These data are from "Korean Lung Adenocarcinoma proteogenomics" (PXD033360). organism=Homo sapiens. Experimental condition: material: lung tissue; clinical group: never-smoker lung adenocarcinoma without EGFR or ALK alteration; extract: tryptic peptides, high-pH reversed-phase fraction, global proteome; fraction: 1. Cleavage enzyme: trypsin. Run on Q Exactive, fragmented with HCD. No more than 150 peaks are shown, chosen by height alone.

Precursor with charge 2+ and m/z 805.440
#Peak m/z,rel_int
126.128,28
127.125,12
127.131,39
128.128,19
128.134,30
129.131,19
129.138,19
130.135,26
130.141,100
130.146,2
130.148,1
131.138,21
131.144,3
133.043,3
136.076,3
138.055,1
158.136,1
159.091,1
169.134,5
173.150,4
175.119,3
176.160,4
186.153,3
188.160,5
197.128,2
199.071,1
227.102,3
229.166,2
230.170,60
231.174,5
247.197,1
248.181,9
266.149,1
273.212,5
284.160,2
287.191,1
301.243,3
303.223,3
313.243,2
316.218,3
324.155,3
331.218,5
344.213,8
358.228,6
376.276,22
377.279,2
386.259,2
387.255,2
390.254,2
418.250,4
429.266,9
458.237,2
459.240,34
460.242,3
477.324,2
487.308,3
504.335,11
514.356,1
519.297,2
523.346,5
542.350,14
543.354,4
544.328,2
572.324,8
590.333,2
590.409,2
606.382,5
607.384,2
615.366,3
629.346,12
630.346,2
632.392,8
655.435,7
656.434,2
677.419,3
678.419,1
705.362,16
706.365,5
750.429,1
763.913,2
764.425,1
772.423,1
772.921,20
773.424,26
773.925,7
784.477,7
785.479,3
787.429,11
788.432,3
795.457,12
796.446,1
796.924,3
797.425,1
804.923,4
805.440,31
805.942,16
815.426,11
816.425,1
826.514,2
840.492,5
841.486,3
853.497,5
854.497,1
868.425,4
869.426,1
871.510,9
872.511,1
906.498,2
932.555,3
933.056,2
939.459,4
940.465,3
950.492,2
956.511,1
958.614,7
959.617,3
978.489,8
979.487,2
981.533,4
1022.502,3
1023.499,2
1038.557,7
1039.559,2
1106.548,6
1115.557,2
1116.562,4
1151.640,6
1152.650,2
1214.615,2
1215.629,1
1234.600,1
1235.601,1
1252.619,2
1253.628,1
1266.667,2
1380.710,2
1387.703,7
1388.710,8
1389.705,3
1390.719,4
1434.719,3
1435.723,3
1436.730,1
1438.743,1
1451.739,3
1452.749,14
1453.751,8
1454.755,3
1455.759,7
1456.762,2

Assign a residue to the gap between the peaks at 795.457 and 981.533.
The interval measures 186.076 and matches tryptophan (W), residue mass 186.079.

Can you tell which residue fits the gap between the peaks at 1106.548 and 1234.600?
Observed 128.052, residue mass 128.059, matched to glutamine (Q).

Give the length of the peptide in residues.
Residue count: 9.

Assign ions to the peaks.
130.141 is tag reporter, 230.170 is intact tag, 127.131 is tag reporter, 459.240 is b2, 805.440 is precursor++, 128.134 is tag reporter, 126.128 is tag reporter, 130.135 is tag reporter, 376.276 is y1, 131.138 is tag reporter, 129.138 is tag reporter, 128.128 is tag reporter, 129.131 is tag reporter, 805.942 is precursor++ iso1, 127.125 is tag reporter, 629.346 is b4, 795.457 is y4, 787.429 is a5, 815.426 is b5, 504.335 is y2, 572.324 is b3, 632.392 is y3, 978.489 is b6, 344.213 is b1, 1038.557 is y6, 1106.548 is b7, 1151.640 is y7, 231.174 is intact tag iso1, 981.533 is y5, 131.144 is tag reporter, 460.242 is b2 iso1, 136.076 is imm. Y, 615.366 is y3-NH3, 796.924 is precursor-NH3++, 316.218 is a1, 487.308 is y2-NH3, 788.432 is a5 iso1, 1266.667 is y8, 950.492 is a6, 1152.650 is y7 iso1, 1039.559 is y6 iso1, 377.279 is y1 iso1, 630.346 is b4 iso1, 979.487 is b6 iso1, 544.328 is a3, 130.146 is tag reporter, 816.425 is b5 iso1, 130.148 is tag reporter, 797.425 is precursor-NH3++ iso1, 159.091 is imm. W, 1234.600 is b8, 1235.601 is b8 iso1

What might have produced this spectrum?
(+229.16)-NDLGWYQQK(+229.16), probability 99%

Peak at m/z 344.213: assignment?
m/z 344.213: b1, the first residue (N), charge 1+.

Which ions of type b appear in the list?
b1, b2, b3, b4, b5, b6, b7 and b8.